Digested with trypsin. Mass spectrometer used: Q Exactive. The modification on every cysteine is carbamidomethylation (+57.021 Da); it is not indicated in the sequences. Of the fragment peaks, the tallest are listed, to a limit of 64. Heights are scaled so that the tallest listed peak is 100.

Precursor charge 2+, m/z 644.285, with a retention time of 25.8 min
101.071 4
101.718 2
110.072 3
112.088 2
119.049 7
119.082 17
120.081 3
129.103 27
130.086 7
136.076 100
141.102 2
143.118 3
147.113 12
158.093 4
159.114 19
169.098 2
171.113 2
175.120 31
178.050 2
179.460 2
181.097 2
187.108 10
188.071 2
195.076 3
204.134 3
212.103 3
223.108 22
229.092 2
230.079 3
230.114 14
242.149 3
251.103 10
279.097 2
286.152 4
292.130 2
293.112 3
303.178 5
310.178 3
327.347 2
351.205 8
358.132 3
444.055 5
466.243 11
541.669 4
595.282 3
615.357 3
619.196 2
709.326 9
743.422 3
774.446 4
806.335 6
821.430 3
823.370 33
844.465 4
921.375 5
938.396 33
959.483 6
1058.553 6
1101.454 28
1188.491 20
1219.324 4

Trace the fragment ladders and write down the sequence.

A precursor at m/z 644.285 with charge 2+ means a neutral mass of 1286.555 Da.

y series read C-terminus first; origin at water plus a proton (19.018):
y1 175.120: +156.102 = R
y2 303.178: +128.058 = Q
y3 466.243: +163.065 = Y
y4 595.282: +129.039 = E
y5 709.326: +114.044 = N
y6 823.370: +114.044 = N
y7 938.396: +115.026 = D
y8 1101.454: +163.058 = Y
y9 1188.491: +87.037 = S
Interval from the last y ion to the full peptide (MH+): 99.07 = V

Spectrum assigned to VSYDNNEYQR (calc. 1286.553 Da).

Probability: 99%
Fragment ions: 175.120 [y1], 303.178 [y2], 466.243 [y3], 595.282 [y4], 709.326 [y5], 823.370 [y6], 938.396 [y7], 1101.454 [y8], 1188.491 [y9], 187.108 [b2], 158.093 [y1-NH3], 286.152 [y2-NH3], 806.335 [y6-NH3], 921.375 [y7-NH3], 169.098 [b2-H2O], 159.114 [a2], 223.108 [int. SY-CO], 229.092 [int. NN], 230.079 [int. DN], 251.103 [int. SY], 279.097 [int. YD], 292.130 [int. YQ], 293.112 [int. EY], 101.071 [imm. Q], 112.088 [imm. R-NH3], 136.076 [imm. Y]